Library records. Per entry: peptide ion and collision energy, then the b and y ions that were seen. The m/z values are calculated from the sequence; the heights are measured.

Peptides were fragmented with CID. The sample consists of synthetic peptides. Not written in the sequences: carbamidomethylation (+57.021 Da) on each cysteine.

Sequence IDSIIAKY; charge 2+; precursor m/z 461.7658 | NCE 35
#1 pico m/z 182.081, int. 67 y1
#2 pico m/z 229.118, int. 51 b2
#3 pico m/z 247.652, int. 1 y4++
#4 pico m/z 310.176, int. 20 y2
#5 pico m/z 316.150, int. 25 b3
#6 pico m/z 347.710, int. 6 y6++
#7 pico m/z 371.229, int. 13 b7++
#8 pico m/z 381.213, int. 54 y3
#9 pico m/z 405.224, int. 9 y7++
#10 pico m/z 429.234, int. 29 b4
#11 pico m/z 494.297, int. 100 y4
#12 pico m/z 542.318, int. 30 b5
#13 pico m/z 607.381, int. 21 y5
#14 pico m/z 613.356, int. 20 b6
#15 pico m/z 694.413, int. 95 y6
#16 pico m/z 741.451, int. 71 b7
#17 pico m/z 809.440, int. 18 y7

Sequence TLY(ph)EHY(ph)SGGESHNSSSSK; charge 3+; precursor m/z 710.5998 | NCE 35
#1 pico m/z 215.139, int. 3 b2
#2 pico m/z 321.177, int. 3 y3
#3 pico m/z 373.675, int. 6 y7++
#4 pico m/z 408.209, int. 6 y4
#5 pico m/z 417.191, int. 12 y8++
#6 pico m/z 458.169, int. 9 b3
#7 pico m/z 481.712, int. 4 y9++
#8 pico m/z 484.154, int. 1 b6++
#9 pico m/z 495.241, int. 7 y5
#10 pico m/z 510.223, int. 10 y10++
#11 pico m/z 527.670, int. 2 b7++
#12 pico m/z 538.734, int. 8 y11++
#13 pico m/z 556.180, int. 3 b8++
#14 pico m/z 582.250, int. 13 y12++
#15 pico m/z 584.691, int. 3 b9++
#16 pico m/z 587.211, int. 8 b4
#17 pico m/z 609.284, int. 19 y6
#18 pico m/z 649.212, int. 8 b10++
#19 pico m/z 692.728, int. 65 b11++
#20 pico m/z 703.765, int. 5 y13++
#21 pico m/z 724.270, int. 5 b5
#22 pico m/z 746.343, int. 10 y7
#23 pico m/z 761.258, int. 7 b12++
#24 pico m/z 772.294, int. 17 y14++
#25 pico m/z 818.279, int. 10 b13++
#26 pico m/z 833.375, int. 10 y8
#27 pico m/z 836.815, int. 9 y15++
#28 pico m/z 861.795, int. 3 b14++
#29 pico m/z 905.311, int. 3 b15++
#30 pico m/z 948.827, int. 3 b16++
#31 pico m/z 958.330, int. 100 y16++
#32 pico m/z 962.417, int. 2 y9
#33 pico m/z 967.300, int. 7 b6
#34 pico m/z 992.343, int. 8 b17++
#35 pico m/z 1014.872, int. 4 y17++
#36 pico m/z 1019.439, int. 3 y10
#37 pico m/z 1054.332, int. 2 b7
#38 pico m/z 1076.460, int. 2 y11
#39 pico m/z 1111.353, int. 3 b8
#40 pico m/z 1163.492, int. 3 y12
#41 pico m/z 1168.375, int. 2 b9
#42 pico m/z 1297.417, int. 9 b10
#43 pico m/z 1384.449, int. 2 b11

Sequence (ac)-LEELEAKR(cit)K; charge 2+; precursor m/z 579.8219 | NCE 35
#1 pico m/z 285.145, int. 31 b2
#2 pico m/z 304.198, int. 26 y2
#3 pico m/z 373.232, int. 10 y6++
#4 pico m/z 414.187, int. 100 b3
#5 pico m/z 428.227, int. 16 b7++
#6 pico m/z 432.293, int. 20 y3
#7 pico m/z 437.753, int. 40 y7++
#8 pico m/z 502.275, int. 60 y8++
#9 pico m/z 503.330, int. 71 y4
#10 pico m/z 527.271, int. 71 b4
#11 pico m/z 632.373, int. 59 y5
#12 pico m/z 656.314, int. 62 b5
#13 pico m/z 727.351, int. 65 b6
#14 pico m/z 745.457, int. 48 y6
#15 pico m/z 855.446, int. 19 b7
#16 pico m/z 874.499, int. 25 y7
#17 pico m/z 1003.542, int. 9 y8
#18 pico m/z 1012.531, int. 20 b8

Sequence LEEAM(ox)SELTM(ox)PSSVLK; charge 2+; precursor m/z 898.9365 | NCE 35
#1 pico m/z 260.197, int. 1 y2
#2 pico m/z 359.265, int. 2 y3
#3 pico m/z 372.177, int. 2 b3
#4 pico m/z 443.214, int. 3 b4
#5 pico m/z 446.297, int. 4 y4
#6 pico m/z 533.329, int. 1 y5
#7 pico m/z 590.249, int. 4 b5
#8 pico m/z 630.382, int. 100 y6
#9 pico m/z 677.281, int. 5 b6
#10 pico m/z 677.833, int. 1 y12++
#11 pico m/z 713.352, int. 5 y13++
#12 pico m/z 777.417, int. 27 y7
#13 pico m/z 806.324, int. 8 b7
#14 pico m/z 842.394, int. 1 y15++
#15 pico m/z 878.465, int. 35 y8
#16 pico m/z 919.408, int. 6 b8
#17 pico m/z 991.549, int. 26 y9
#18 pico m/z 1020.455, int. 9 b9
#19 pico m/z 1120.592, int. 10 y10
#20 pico m/z 1167.491, int. 36 b10
#21 pico m/z 1207.624, int. 24 y11
#22 pico m/z 1351.576, int. 2 b12
#23 pico m/z 1354.659, int. 9 y12
#24 pico m/z 1425.696, int. 5 y13
#25 pico m/z 1438.608, int. 2 b13
#26 pico m/z 1537.676, int. 3 b14
#27 pico m/z 1554.739, int. 2 y14
#28 pico m/z 1650.760, int. 3 b15

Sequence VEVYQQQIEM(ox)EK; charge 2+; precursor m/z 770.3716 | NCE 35
#1 pico m/z 229.118, int. 3 b2
#2 pico m/z 276.155, int. 2 y2
#3 pico m/z 328.187, int. 4 b3
#4 pico m/z 397.192, int. 1 y6++
#5 pico m/z 423.191, int. 7 y3
#6 pico m/z 491.250, int. 3 b4
#7 pico m/z 525.250, int. 4 y8++
#8 pico m/z 552.233, int. 12 y4
#9 pico m/z 606.782, int. 6 y9++
#10 pico m/z 619.309, int. 9 b5
#11 pico m/z 656.316, int. 16 y10++
#12 pico m/z 665.317, int. 9 y5
#13 pico m/z 720.837, int. 2 y11++
#14 pico m/z 747.367, int. 100 b6
#15 pico m/z 793.376, int. 17 y6
#16 pico m/z 875.426, int. 3 b7
#17 pico m/z 921.435, int. 13 y7
#18 pico m/z 988.510, int. 6 b8
#19 pico m/z 1049.493, int. 9 y8
#20 pico m/z 1117.552, int. 6 b9
#21 pico m/z 1212.557, int. 12 y9
#22 pico m/z 1264.588, int. 4 b10
#23 pico m/z 1311.625, int. 4 y10
#24 pico m/z 1393.630, int. 4 b11

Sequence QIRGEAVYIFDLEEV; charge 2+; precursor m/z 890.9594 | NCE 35
#1 pico m/z 376.171, int. 19 y3
#2 pico m/z 398.251, int. 2 b3
#3 pico m/z 455.272, int. 13 b4
#4 pico m/z 459.246, int. 9 b8++
#5 pico m/z 489.255, int. 6 y4
#6 pico m/z 584.315, int. 11 b5
#7 pico m/z 589.322, int. 19 b10++
#8 pico m/z 604.282, int. 13 y5
#9 pico m/z 646.835, int. 32 b11++
#10 pico m/z 655.352, int. 6 b6
#11 pico m/z 703.377, int. 32 b12++
#12 pico m/z 751.351, int. 30 y6
#13 pico m/z 754.421, int. 55 b7
#14 pico m/z 767.899, int. 32 b13++
#15 pico m/z 770.388, int. 2 y13++
#16 pico m/z 832.420, int. 100 b14++
#17 pico m/z 864.435, int. 43 y7
#18 pico m/z 917.484, int. 26 b8
#19 pico m/z 1027.498, int. 26 y8
#20 pico m/z 1030.568, int. 55 b9
#21 pico m/z 1177.636, int. 21 b10
#22 pico m/z 1292.663, int. 13 b11
#23 pico m/z 1383.668, int. 2 y12
#24 pico m/z 1405.747, int. 28 b12
#25 pico m/z 1539.769, int. 6 y13

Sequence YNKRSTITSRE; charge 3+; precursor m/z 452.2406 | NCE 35
#1 pico m/z 136.074, int. 20 imm. Y
#2 pico m/z 246.624, int. 2 y4++
#3 pico m/z 278.114, int. 12 b2
#4 pico m/z 281.658, int. 3 b4++
#5 pico m/z 303.166, int. 10 y5++
#6 pico m/z 304.162, int. 8 y2
#7 pico m/z 325.174, int. 7 b5++
#8 pico m/z 375.698, int. 13 b6++
#9 pico m/z 391.194, int. 18 y3
#10 pico m/z 406.208, int. 10 b3
#11 pico m/z 432.240, int. 55 b7++
#12 pico m/z 475.257, int. 15 y8++
#13 pico m/z 482.764, int. 8 b8++
#14 pico m/z 492.241, int. 92 y4
#15 pico m/z 526.280, int. 2 b9++
#16 pico m/z 539.304, int. 100 y9++
#17 pico m/z 562.310, int. 3 b4
#18 pico m/z 596.326, int. 92 y10++
#19 pico m/z 604.331, int. 5 b10++
#20 pico m/z 605.325, int. 33 y5
#21 pico m/z 649.342, int. 4 b5
#22 pico m/z 706.373, int. 4 y6
#23 pico m/z 750.389, int. 2 b6
#24 pico m/z 793.405, int. 3 y7

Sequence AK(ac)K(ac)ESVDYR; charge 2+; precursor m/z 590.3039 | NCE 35
#1 pico m/z 175.119, int. 8 y1
#2 pico m/z 242.150, int. 8 b2
#3 pico m/z 276.642, int. 2 y4++
#4 pico m/z 314.669, int. 1 b5++
#5 pico m/z 320.158, int. 2 y5++
#6 pico m/z 338.182, int. 100 y2
#7 pico m/z 412.255, int. 18 b3
#8 pico m/z 453.209, int. 14 y3
#9 pico m/z 469.733, int. 8 y7++
#10 pico m/z 503.248, int. 2 b8++
#11 pico m/z 541.298, int. 12 b4
#12 pico m/z 552.278, int. 6 y4
#13 pico m/z 554.785, int. 7 y8++
#14 pico m/z 628.330, int. 3 b5
#15 pico m/z 639.310, int. 20 y5
#16 pico m/z 727.398, int. 7 b6
#17 pico m/z 768.352, int. 38 y6
#18 pico m/z 842.425, int. 67 b7
#19 pico m/z 938.458, int. 47 y7
#20 pico m/z 1005.489, int. 8 b8

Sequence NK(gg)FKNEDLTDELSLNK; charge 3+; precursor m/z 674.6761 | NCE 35
#1 pico m/z 252.632, int. 3 b3++
#2 pico m/z 261.156, int. 11 y2
#3 pico m/z 357.188, int. 35 b2
#4 pico m/z 374.240, int. 12 y3
#5 pico m/z 409.716, int. 1 y7++
#6 pico m/z 438.222, int. 11 b6++
#7 pico m/z 460.240, int. 10 y8++
#8 pico m/z 461.272, int. 68 y4
#9 pico m/z 495.736, int. 28 b7++
#10 pico m/z 504.257, int. 18 b3
#11 pico m/z 516.782, int. 8 y9++
#12 pico m/z 552.278, int. 62 b8++
#13 pico m/z 574.356, int. 41 y5
#14 pico m/z 602.801, int. 52 b9++
#15 pico m/z 632.351, int. 6 b4
#16 pico m/z 638.817, int. 2 y11++
#17 pico m/z 660.315, int. 29 b10++
#18 pico m/z 695.838, int. 2 y12++
#19 pico m/z 703.398, int. 36 y6
#20 pico m/z 724.836, int. 25 b11++
#21 pico m/z 746.394, int. 4 b5
#22 pico m/z 759.886, int. 8 y13++
#23 pico m/z 781.378, int. 47 b12++
#24 pico m/z 818.425, int. 94 y7
#25 pico m/z 824.894, int. 36 b13++
#26 pico m/z 833.420, int. 100 y14++
#27 pico m/z 875.437, int. 8 b6
#28 pico m/z 881.436, int. 15 b14++
#29 pico m/z 919.473, int. 96 y8
#30 pico m/z 938.458, int. 39 b15++
#31 pico m/z 954.489, int. 3 y15++
#32 pico m/z 990.464, int. 13 b7
#33 pico m/z 1032.557, int. 17 y9
#34 pico m/z 1103.548, int. 10 b8
#35 pico m/z 1147.584, int. 7 y10
#36 pico m/z 1204.596, int. 2 b9